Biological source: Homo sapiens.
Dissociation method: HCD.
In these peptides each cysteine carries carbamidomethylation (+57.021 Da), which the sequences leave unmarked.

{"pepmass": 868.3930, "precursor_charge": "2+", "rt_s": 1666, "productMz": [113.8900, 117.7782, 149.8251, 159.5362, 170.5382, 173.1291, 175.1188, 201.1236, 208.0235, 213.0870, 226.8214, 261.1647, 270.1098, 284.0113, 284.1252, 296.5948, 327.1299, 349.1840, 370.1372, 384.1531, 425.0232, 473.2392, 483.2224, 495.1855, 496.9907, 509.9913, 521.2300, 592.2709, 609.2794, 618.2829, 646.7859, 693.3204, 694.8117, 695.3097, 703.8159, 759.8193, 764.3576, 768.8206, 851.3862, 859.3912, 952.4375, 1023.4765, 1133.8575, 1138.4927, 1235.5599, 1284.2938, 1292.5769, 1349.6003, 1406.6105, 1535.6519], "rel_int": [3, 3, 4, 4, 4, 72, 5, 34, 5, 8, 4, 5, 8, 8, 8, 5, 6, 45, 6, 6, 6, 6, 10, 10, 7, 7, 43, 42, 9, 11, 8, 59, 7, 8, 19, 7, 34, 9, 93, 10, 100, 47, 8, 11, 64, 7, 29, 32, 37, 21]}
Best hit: SIEGGGPDATSATAGDSSR
Conf.: firm
Close rivals: none close
PTMs: none
Error: +3.3 ppm
Intensity explained: 88%
Cleavages seen: 15 of 18
Protein match: Protein FAM43A (FAM43A, Q8N2R8)
Taxon: Homo sapiens
Identified fragments: 173.1291 is a(2) | 175.1188 is y(1) | 201.1236 is b(2) | 213.0870 is internal PD | 270.1098 is internal GPD | 284.1252 is internal PDA | 327.1299 is internal GGPD | 349.1840 is y(3) | 483.2224 is b(6)-18 | 521.2300 is y(5) | 592.2709 is y(6) | 609.2794 is y(13)-18^2+ | 618.2829 is y(13)^2+ | 646.7859 is y(14)^2+ | 693.3204 is y(7) | 694.8117 is y(16)-18^2+ | 695.3097 is b(8)-18 | 703.8159 is y(16)^2+ | 759.8193 is y(17)-17^2+ | 764.3576 is y(8) | 851.3862 is y(9) | 859.3912 is precursor-18^2+ | 952.4375 is y(10) | 1023.4765 is y(11) | 1138.4927 is y(12) | 1235.5599 is y(13) | 1292.5769 is y(14) | 1349.6003 is y(15) | 1406.6105 is y(16) | 1535.6519 is y(17)